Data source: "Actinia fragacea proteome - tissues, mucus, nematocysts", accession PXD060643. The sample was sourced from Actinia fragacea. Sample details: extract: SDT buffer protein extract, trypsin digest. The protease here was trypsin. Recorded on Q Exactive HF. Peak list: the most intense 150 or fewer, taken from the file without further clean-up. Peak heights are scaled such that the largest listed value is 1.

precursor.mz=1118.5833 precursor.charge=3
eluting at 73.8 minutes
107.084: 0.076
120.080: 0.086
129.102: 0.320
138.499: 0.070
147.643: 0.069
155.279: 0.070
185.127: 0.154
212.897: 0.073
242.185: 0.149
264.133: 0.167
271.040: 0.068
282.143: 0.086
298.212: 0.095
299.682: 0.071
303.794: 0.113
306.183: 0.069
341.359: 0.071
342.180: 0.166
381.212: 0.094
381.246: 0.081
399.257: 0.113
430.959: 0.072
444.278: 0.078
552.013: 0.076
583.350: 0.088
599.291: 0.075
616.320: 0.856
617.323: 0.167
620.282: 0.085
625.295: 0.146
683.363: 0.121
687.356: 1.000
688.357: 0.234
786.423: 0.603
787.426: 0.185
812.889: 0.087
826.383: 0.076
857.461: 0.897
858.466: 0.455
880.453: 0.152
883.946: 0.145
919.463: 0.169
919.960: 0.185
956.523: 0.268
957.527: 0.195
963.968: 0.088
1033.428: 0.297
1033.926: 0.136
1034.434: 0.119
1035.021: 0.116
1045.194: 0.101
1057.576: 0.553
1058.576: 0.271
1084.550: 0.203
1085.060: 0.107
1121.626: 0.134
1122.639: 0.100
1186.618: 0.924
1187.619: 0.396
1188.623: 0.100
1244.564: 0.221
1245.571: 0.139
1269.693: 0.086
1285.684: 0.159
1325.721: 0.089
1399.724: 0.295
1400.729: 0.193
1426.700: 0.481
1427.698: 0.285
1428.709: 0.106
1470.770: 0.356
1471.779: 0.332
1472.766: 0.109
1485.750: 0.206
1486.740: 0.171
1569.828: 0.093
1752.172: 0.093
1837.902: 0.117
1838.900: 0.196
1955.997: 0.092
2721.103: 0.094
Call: LKPPFPADVGVFGC[+57.0215]PTTVANVETVAVAPAIC[+57.0215]R
Estimated probability: 99%
Monoisotopic mass: 3352.7312 Da; Explained intensity: 66%; Bonds covered: 16 of 31; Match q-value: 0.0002; Measured neutral mass: 3352.728 Da; Order taken from the database: L1-K2, P3-F5, P6-V11, F12-G13, P15-T17, P28-R32
Identified fragments:
120.080 → imm F
185.127 → internal-AI
242.185 → b2
342.180 → internal-PPF
583.350 → b5
599.291 → y5-NH3
616.320 → y5
617.323 → y5 isotope
625.295 → internal-PPFPAD
687.356 → y6
688.357 → y6 isotope
786.423 → y7
787.426 → y7 isotope
857.461 → y8
858.466 → y8 isotope
883.946 → b17-H2O++
956.523 → y9
957.527 → y9 isotope
1035.021 → b20++
1057.576 → y10
1058.576 → y10 isotope
1084.550 → b21++
1085.060 → b21++ isotope
1121.626 → b11
1122.639 → b11 isotope
1186.618 → y11
1187.619 → y11 isotope
1188.623 → y11 2nd isotope
1285.684 → y12
1325.721 → b13
1399.724 → y13
1400.729 → y13 isotope
1470.770 → y14
1471.779 → y14 isotope
1485.750 → b14
1486.740 → b14 isotope
1569.828 → y15